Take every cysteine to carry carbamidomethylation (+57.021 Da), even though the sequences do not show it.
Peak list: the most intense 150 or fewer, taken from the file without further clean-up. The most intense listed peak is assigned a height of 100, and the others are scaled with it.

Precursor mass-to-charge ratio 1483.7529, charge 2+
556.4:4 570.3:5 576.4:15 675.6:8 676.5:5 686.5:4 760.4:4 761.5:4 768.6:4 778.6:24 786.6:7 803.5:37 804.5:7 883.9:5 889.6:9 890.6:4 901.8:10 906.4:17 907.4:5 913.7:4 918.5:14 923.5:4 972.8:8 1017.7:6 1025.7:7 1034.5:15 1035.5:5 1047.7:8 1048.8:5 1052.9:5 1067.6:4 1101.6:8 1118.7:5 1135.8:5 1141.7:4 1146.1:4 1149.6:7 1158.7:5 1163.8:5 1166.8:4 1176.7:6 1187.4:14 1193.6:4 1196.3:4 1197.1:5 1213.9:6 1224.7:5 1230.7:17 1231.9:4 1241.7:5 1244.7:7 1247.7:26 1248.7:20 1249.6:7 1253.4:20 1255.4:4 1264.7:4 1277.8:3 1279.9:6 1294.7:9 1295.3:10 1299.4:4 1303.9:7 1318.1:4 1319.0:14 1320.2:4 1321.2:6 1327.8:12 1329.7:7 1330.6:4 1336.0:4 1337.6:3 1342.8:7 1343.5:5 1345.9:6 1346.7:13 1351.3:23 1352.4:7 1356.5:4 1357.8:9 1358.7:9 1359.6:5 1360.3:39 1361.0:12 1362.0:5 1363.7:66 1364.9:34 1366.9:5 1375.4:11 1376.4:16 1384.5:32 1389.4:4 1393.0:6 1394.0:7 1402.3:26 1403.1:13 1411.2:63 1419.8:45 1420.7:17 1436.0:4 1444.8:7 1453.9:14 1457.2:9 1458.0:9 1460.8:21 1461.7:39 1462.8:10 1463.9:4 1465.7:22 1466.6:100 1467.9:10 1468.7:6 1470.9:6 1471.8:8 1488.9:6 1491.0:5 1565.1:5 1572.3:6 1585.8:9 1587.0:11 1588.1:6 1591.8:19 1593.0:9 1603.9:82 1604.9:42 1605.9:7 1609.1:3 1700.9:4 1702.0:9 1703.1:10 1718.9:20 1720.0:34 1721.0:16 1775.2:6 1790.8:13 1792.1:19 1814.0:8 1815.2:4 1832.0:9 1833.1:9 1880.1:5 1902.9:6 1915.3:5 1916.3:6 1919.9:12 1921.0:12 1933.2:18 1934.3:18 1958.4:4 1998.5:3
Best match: KALQEAHQQTLDDLQAEEDKVNTLTK
Chance of being right: 0.99
Modified residues: none
Calculated mass: 2965.4993 Da
Precursor error: -2.7 ppm
Share of listed intensity explained: 55%
Neutral mass: 2965.491 Da
Residues the ladder does not order: Q4-E5, A6-H7, T23-L24, T25-K26
Ion assignments:
1603.9 y_14
1363.7 b_12
1411.2 b_25²⁺ or y_25-H2O²⁺
1419.8 y_25²⁺
1604.9 y_14 13C
1461.7 b_13-NH3
1360.3 b_24²⁺
803.5 y_7
1720.0 b_15
1384.5 y_24²⁺
1247.7 y_11
778.6 b_7
1460.8 b_13-H2O
1718.9 y_15
1253.4 b_22²⁺
1248.7 b_11
1591.8 b_14
1230.7 b_11-H2O or y_11-NH3
906.4 b_8
1721.0 b_15 13C
1034.5 b_9
576.4 y_5
918.5 y_8
1346.7 b_12-NH3
1790.8 b_16
1327.8 y_23²⁺
1921.0 b_17 13C
1919.9 b_17
1375.4 y_24-H2O²⁺
1462.8 b_13-NH3 13C
889.6 b_8-NH3
1357.8 y_12-H2O
1832.0 y_16
1833.1 y_16 13C
1593.0 b_14 13C
1585.8 y_14-H2O
1814.0 y_16-H2O
675.6 y_6
1471.8 y_13-NH3
1047.7 y_9
1249.6 b_11 13C
804.5 y_7 13C
786.6 y_7-NH3
1017.7 b_9-NH3
1470.9 y_13-H2O
1488.9 y_13
1176.7 y_10
1035.5 b_9 13C
1158.7 y_10-H2O
907.4 b_8 13C
1118.7 b_10-NH3
1048.8 y_9 13C
570.3 b_5
890.6 b_8-NH3 13C
1700.9 y_15-H2O
761.5 b_7-NH3
760.4 b_7-H2O

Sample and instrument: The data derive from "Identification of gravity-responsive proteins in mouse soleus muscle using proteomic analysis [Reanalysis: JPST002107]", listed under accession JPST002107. The sample material stems from Mus musculus. Digested with trypsin. Run on LTQ Orbitrap Elite, fragmented with CID. Fragment m/z values are accurate only to about 0.5.